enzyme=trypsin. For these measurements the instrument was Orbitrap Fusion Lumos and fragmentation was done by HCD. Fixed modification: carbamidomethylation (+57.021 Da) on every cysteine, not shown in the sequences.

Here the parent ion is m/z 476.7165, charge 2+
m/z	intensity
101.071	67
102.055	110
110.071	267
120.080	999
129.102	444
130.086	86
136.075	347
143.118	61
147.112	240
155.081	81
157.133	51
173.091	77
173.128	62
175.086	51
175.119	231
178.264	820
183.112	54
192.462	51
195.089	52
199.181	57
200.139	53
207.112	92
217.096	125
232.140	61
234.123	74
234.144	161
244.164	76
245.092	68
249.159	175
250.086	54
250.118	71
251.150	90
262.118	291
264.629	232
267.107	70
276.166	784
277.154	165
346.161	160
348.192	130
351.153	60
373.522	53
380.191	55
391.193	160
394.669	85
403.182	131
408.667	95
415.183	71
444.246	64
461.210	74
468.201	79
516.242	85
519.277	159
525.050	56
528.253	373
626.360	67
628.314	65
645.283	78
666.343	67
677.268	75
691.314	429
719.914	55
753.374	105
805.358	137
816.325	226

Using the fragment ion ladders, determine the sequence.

The precursor ion (m/z 476.7165, charge 2+) has a neutral mass of 951.418 Da.

y series from the C-terminal end, starting value H2O + H+ (19.018):
y1 175.119: +156.101 = R
y2 276.166: +101.047 = T
y3 391.193: +115.027 = D
y4 528.253: +137.060 = H
y5 691.314: +163.061 = Y
y6 805.358: +114.044 = N
Last y ion to MH+: 147.07 = F

b fragments, read from the N-terminus, starting with one proton (1.007):
b2 262.118: +261.111 = a gap, perhaps F + N
b(n) 677.268: +415.150 = residues not identified by this step
Between the last b ion and the whole peptide (MH+ - H2O): 257.15 = a gap, perhaps E + K, or R + T

The match is the peptide FNYHDTR. Its calculated mass is 951.420 Da.

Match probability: 0.99
Assignments: 110.07: H immonium; 120.08: F immonium; 136.08: Y immonium; 175.12: y1; 234.12: a2; 245.09: b2-NH3; 262.12: b2; 264.63: y4^2+; 276.17: y2; 346.16: y5^2+; 391.19: y3; 394.67: y6-NH3^2+; 403.18: y6^2+; 468.20: precursor-NH3^2+; 528.25: y4; 677.27: b5; 691.31: y5; 805.36: y6